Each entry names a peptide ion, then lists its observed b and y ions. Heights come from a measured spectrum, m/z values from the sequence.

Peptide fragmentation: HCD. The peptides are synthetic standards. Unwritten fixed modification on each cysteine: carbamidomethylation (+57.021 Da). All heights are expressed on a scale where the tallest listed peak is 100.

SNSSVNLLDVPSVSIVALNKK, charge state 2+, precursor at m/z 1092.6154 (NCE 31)
202.08	8	b2
275.21	3	y2
289.11	4	b3
376.15	4	b4
389.25	8	y3
475.21	4	b5
502.33	9	y4
573.37	19	y5
589.26	6	b6
672.44	12	y6
702.34	16	b7
785.52	3	y7
815.43	5	b8
855.51	2	y16(2+)
872.56	13	y8
930.45	7	b9
971.62	3	y9
1029.52	6	b10
1049.10	1	y20(2+)
1058.66	4	y10
1155.71	100	y11
1254.78	26	y12
1369.80	41	y13
1482.89	32	y14
1595.97	7	y15
1710.02	11	y16

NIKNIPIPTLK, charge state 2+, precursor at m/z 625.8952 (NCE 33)
147.11	18	y1
228.13	28	b2
260.20	19	y2
340.71	5	b6(2+)
356.23	20	b3
361.24	7	y3
445.78	1	b8(2+)
458.30	100	y4
470.27	22	b4
496.30	1	b9(2+)
512.33	37	y9(2+)
568.87	3	y10(2+)
571.38	3	y5
583.36	23	b5
668.43	70	y6
680.41	4	b6
781.52	14	y7
793.49	11	b7
895.56	29	y8
991.59	2	b9
1023.66	23	y9

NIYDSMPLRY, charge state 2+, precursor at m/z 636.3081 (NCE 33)
182.08	4	y1
228.13	26	b2
338.18	3	y2
391.20	5	b3
548.32	37	y4
679.36	11	y5
766.39	55	y6
881.42	50	y7
1044.48	100	y8

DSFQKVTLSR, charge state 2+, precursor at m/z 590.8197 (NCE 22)
175.12	7	y1
203.07	4	b2
262.15	12	y2
350.13	8	b3
352.23	3	y6(2+)
375.24	8	y3
416.26	15	y7(2+)
476.28	34	y4
478.19	15	b4
489.79	41	y8(2+)
533.31	100	y9(2+)
575.35	59	y5
606.29	8	b5
703.45	44	y6
705.36	20	b6
806.40	4	b7
831.50	16	y7
919.49	3	b8
978.57	3	y8
1006.52	4	b9

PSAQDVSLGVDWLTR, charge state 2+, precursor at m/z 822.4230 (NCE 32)
175.12	10	y1
185.09	15	b2
256.13	14	b3
276.17	6	y2
384.19	19	b4
389.25	5	y3
499.21	40	b5
575.33	45	y4
598.28	7	b6
685.32	3	b7
690.36	13	y5
789.43	9	y6
798.40	1	b8
846.45	59	y7
954.49	1	b10
959.53	26	y8
1046.56	100	y9
1069.52	3	b11
1145.63	39	y10
1260.66	43	y11
1388.72	15	y12
1459.75	14	y13
1546.79	14	y14

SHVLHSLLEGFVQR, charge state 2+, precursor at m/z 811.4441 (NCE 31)
175.12	24	y1
225.10	90	b2
324.17	100	b3
437.25	30	b4
574.31	14	b5
606.34	17	y5
649.86	12	y11(2+)
699.40	10	y12(2+)
735.38	19	y6
767.93	10	y13(2+)
848.46	26	y7
961.55	43	y8
1048.58	84	y9
1185.64	90	y10
1298.72	78	y11
1397.79	17	y12

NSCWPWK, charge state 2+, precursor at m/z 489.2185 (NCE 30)
147.11	46	y1
202.08	18	b2
333.19	21	y2
362.11	12	b3
388.68	4	y5(2+)
430.24	100	y3
432.20	2	y6(2+)
548.19	1	b4
616.32	40	y4
776.35	34	y5
863.39	23	y6

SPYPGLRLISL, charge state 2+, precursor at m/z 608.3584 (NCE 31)
132.10	4	y1
185.09	23	b2
219.13	8	y2
348.16	10	b3
434.78	21	y8(2+)
499.30	1	b9(2+)
516.32	5	y9(2+)
542.81	1	b10(2+)
564.84	2	y10(2+)
601.40	2	y5
714.49	1	y6
771.51	11	y7
868.56	100	y8
884.50	2	b8
997.58	4	b9
1031.62	18	y9
1084.61	1	b10

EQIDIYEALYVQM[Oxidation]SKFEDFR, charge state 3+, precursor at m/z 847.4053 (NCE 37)
175.12	11	y1
258.11	41	b2
322.19	100	y2
371.19	3	b3
437.21	9	y3
486.22	4	b4
538.25	1	y8(2+)
566.26	5	y4
602.28	3	y9(2+)
651.81	3	y10(2+)
713.33	14	y5
733.34	4	y11(2+)
789.88	2	y12(2+)
825.40	5	y13(2+)
841.42	10	y6
928.45	18	y7
971.46	2	y15(2+)
1075.49	7	y8
1203.55	11	y9
1302.61	7	y10
1465.68	7	y11
1578.76	2	y12